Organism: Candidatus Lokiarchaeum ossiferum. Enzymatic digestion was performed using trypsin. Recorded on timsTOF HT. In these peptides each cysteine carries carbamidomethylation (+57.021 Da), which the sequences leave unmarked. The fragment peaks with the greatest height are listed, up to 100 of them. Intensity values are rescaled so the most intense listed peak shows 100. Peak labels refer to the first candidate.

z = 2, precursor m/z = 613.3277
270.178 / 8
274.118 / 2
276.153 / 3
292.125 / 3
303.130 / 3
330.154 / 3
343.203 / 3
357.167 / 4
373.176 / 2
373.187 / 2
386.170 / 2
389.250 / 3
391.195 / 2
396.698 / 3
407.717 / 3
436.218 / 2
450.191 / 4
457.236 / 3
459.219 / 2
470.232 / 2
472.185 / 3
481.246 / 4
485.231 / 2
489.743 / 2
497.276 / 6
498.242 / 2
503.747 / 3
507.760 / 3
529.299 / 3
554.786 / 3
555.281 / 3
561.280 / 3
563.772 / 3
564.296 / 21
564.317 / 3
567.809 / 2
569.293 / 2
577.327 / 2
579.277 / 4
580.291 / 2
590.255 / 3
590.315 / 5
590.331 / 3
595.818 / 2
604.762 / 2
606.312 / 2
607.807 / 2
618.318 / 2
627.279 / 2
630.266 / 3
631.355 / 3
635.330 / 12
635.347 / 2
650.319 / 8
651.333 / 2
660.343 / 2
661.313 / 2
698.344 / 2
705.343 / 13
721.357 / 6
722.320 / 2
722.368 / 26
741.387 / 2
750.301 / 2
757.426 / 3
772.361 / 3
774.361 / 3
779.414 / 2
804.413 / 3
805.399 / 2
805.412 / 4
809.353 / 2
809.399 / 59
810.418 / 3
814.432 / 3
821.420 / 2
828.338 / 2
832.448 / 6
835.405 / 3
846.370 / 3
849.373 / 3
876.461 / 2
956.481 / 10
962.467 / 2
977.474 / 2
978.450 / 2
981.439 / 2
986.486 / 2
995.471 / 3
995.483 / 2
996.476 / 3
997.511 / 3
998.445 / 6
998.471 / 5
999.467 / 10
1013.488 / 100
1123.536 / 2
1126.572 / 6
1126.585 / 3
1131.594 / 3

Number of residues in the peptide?
Its length is 13 residues.

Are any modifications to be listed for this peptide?
No modifications to list.

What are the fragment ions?
564.296 is y(6), 635.330 is y(7), 722.368 is y(8), 809.399 is y(9), 956.481 is y(10), 1013.488 is y(11), 1126.572 is y(12), 270.178 is b(3), 618.318 is y(7)-NH3, 705.343 is y(8)-NH3, 470.232 is y(10)-NH3²⁺, 995.483 is y(11)-H2O, 996.476 is y(11)-NH3, 498.242 is y(11)-H2O²⁺, 554.786 is y(12)-H2O²⁺, 555.281 is y(12)-NH3²⁺, 962.467 is b(11)-H2O, 303.130 is SSAG internal

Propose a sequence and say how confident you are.
1. VIGFSSAGSSSVK | 99%

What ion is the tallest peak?
At m/z 1013.488 the ion is y(11), which denotes the last 11 residues (GFSSAGSSSVK), charge 1+.

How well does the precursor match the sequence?
Theoretical m/z = 613.3248, thus error = +4.8 ppm.

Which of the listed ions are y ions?
y6, y7, y8, y9, y10, y11 and y12.